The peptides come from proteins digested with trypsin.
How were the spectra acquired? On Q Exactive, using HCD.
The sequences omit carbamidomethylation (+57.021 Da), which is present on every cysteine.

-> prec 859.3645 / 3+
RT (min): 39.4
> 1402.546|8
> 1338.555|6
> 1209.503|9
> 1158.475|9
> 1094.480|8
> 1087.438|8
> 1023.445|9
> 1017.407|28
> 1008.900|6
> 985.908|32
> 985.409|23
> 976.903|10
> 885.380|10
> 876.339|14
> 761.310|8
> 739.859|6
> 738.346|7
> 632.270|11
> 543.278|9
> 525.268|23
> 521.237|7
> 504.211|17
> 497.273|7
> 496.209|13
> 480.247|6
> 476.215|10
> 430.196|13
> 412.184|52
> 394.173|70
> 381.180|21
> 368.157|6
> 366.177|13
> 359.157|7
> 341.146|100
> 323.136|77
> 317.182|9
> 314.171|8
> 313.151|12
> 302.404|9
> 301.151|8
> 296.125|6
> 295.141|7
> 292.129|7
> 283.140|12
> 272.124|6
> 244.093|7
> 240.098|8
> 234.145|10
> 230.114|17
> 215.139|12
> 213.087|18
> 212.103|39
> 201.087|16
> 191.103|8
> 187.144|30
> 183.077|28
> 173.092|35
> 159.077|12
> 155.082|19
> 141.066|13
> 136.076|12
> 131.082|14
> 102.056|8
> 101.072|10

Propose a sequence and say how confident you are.
EAGTALPDQYQEDASDM[+15.9949]K[+114.0429]DM[+15.9949]SK
How sure: 0.99
Other possibilities: -

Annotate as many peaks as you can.
imm. Q (101.072) | a1 (102.056) | int. GT-28 (131.082) | imm. Y (136.076) | int. GT-18 (141.066) | int. GT (159.077) | a2 (173.092) | b2-18 (183.077) | b2 (201.087) | int. PD (213.087) | a3 (230.114) | y2 (234.145) | b3-18 (240.098) | int. DQ (244.093) | int. QY (292.129) | int. AGTA (301.151) | y3-64 (317.182) | b4-18 (341.146) | b4 (359.157) | y3 (381.180) | b5-18 (412.184) | b5 (430.196) | y4 (496.209) | int. PDQY (504.211) | b6-18 (525.268) | b6 (543.278) | int. PDQYQ (632.270) | y5 (738.346) | int. PDQYQE (761.310) | y6 (885.380) | y16-64^2+ (985.409) | y16-64^2+ 13C (985.908) | y16-17^2+ (1008.900) | y16^2+ (1017.407) | y8-64 (1023.445) | y8 (1087.438) | y9-64 (1094.480) | y9 (1158.475) | y10-64 (1209.503) | y11-64 (1338.555) | y11 (1402.546)

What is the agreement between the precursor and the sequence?
The calculated value is m/z 859.3636, and the resulting error is +1.0 ppm.